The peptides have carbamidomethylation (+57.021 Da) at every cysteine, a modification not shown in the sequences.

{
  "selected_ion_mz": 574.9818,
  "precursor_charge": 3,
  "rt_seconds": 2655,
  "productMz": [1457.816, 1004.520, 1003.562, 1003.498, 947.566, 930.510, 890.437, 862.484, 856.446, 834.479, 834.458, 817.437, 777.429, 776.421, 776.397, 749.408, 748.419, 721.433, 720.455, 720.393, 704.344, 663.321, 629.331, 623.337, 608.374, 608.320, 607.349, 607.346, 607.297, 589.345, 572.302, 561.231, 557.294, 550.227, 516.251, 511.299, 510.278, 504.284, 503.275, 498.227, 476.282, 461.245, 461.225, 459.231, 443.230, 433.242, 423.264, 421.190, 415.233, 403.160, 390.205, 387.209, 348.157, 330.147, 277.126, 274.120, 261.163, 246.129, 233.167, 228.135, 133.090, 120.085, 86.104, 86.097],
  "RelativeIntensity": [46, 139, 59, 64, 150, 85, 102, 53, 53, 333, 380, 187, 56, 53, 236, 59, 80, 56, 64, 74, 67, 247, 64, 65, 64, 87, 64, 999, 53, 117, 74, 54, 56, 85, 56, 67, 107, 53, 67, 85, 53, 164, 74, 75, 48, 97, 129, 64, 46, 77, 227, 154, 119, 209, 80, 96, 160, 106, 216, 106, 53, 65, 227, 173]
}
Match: LFEICLLNLPSYIK
Confidence: 99%
Molecular formula: C82H131N17O21S; Precursor mass error: -11.0 ppm; Share of listed intensity explained: 49%; Backbone bonds with an ion: 7 of 13; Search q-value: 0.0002; Order taken from the database: L1-F2, I4-C5, N8-L9, P10-S11, Y12-K14
Peaks accounted for: 86.097 is immonium L/I, 228.135 is int LN, 233.167 is a2, 261.163 is b2, 330.147 is int PSY-H2O, 348.157 is int PSY, 387.209 is int ICL, 390.205 is b3, 423.264 is y3, 461.245 is int LPSY, 516.251 is int EICL, 589.345 is y5-H2O, 607.346 is y5, 663.321 is b5, 776.397 is b6, 834.479 is y7, 947.566 is y8

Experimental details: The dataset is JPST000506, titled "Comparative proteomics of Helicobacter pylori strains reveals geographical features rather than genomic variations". Sample details: organism: Helicobacter pylori. Protease used: trypsin.